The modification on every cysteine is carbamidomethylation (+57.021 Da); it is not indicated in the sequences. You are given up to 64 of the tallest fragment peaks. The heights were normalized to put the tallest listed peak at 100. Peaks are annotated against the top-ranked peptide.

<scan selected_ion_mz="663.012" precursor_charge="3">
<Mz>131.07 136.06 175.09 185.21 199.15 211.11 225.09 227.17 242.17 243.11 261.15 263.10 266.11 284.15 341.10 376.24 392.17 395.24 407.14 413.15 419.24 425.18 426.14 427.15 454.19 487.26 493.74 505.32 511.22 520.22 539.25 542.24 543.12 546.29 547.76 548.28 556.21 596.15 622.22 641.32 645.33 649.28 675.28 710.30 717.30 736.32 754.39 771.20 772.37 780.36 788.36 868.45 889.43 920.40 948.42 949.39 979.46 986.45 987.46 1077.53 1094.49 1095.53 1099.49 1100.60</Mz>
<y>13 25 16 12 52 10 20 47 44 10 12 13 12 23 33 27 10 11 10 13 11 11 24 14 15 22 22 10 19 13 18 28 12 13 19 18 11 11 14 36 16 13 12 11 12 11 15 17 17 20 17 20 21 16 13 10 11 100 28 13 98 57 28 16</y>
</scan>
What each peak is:
* 1094.49 = y9
* 1095.53 = y9 iso1
* 242.17 = b2
* 641.32 = y5
* 542.24 = y4
* 136.06 = imm. Y
* 284.15 = y2
* 225.09 = b2-NH3
* 780.36 = b6
* 868.45 = y7
* 547.76 = y9++
* 788.36 = b13++
* 754.39 = y6
* 1077.53 = y9-NH3
* 413.15 = y3
* 266.11 = y2-H2O
* 543.12 = y4 iso1
Suggested sequence: IQLFDYIPENIVEEHK (0.99)
Theoretical neutral mass: 1986.0098 Da
Bonds covered: 9 of 15
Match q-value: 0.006
From protein: NUDIX hydrolase (Tery_3735, Q10Y83)
Location: 123-138
Precursor neutral mass: 1986.014 Da

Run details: Species sampled: Trichodesmium erythraeum IMS101. Sample conditions: strain: IMS101. The digestion used trypsin. MS instrument: Orbitrap Fusion. Fragment masses are of low resolution, good to about 0.5 m/z.